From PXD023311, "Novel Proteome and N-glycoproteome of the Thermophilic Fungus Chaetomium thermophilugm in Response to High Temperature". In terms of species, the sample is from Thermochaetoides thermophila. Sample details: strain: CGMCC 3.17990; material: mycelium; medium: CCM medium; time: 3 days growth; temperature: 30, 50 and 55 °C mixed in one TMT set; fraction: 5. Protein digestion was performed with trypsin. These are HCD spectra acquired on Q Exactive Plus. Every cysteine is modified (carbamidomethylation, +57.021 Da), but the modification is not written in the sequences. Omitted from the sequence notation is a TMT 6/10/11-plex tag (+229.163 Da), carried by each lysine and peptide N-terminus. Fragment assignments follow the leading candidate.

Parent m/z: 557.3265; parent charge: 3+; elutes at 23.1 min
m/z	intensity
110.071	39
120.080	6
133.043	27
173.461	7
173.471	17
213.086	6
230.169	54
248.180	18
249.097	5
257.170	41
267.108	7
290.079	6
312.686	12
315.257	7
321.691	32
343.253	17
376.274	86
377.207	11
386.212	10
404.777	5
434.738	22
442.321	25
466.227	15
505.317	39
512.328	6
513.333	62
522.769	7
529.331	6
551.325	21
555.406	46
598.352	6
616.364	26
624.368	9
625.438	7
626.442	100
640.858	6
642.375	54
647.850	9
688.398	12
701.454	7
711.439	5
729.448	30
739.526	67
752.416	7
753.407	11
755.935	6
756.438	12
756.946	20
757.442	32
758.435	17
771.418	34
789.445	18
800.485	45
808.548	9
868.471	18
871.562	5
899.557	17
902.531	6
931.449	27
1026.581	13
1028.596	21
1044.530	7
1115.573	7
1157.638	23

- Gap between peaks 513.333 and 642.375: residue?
  A residue mass of 129.043, that of glutamate (E), matches the observed gap of 129.042.

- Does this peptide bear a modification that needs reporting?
  Yes. The peptide carries the following: deamidation on Q7.

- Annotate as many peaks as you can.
  110.071,Imm-H
133.043,Imm-C(cam)
230.169,intact tag
249.097,int EH-H2O
257.170,y2(2+)
267.108,int EH
290.079,int CQ[Deamidated]
312.686,y3-H2O(2+)
315.257,a1
321.691,y3(2+)
343.253,b1
376.274,y1
377.207,y4-H2O(2+)
386.212,y4(2+)
442.321,b2
466.227,y5(2+)
513.333,y2
522.769,y6(2+)
551.325,p-H2O(3+)
555.406,b3
624.368,y3-H2O
626.442,b4
642.375,y3
647.850,b9(2+)
739.526,b5
753.407,y4-H2O
771.418,y4
871.562,a6
899.557,b6
931.449,y5
1028.596,b7
1044.530,y6
1115.573,y7
1157.638,b8

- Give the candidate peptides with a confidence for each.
  LVIALCQ[Deamidated]EHK
Estimated confidence: 0.99

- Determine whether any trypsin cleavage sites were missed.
  Count: 0.

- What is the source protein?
  40S ribosomal protein S12 (CTHT_0070080, G0SHH9, Chaetomium thermophilum), residues 76 to 85.